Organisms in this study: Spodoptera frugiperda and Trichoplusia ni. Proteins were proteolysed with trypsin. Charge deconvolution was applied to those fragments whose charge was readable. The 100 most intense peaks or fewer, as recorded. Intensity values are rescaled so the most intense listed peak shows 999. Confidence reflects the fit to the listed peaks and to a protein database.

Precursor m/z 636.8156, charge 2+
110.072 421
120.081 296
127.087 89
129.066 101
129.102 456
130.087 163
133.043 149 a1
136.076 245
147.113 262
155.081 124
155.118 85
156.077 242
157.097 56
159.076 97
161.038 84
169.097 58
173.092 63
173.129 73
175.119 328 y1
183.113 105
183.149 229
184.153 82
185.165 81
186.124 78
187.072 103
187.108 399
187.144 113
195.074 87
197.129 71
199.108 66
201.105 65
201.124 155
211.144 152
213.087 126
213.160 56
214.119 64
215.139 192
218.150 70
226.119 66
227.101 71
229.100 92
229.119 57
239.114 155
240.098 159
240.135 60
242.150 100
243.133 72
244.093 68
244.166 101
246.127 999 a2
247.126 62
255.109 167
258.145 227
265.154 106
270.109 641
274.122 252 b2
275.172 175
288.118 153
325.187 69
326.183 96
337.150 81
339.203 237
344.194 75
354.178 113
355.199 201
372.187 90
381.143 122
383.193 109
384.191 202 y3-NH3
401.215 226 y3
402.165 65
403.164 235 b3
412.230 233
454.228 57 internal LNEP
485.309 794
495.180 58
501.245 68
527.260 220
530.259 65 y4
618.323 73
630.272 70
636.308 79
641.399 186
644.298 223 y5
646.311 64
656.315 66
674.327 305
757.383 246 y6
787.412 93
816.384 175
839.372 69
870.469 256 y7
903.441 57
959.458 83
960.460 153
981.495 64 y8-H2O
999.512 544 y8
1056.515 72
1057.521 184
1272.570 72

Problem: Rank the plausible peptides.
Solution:
1. C(cam)IELLNEPER	99%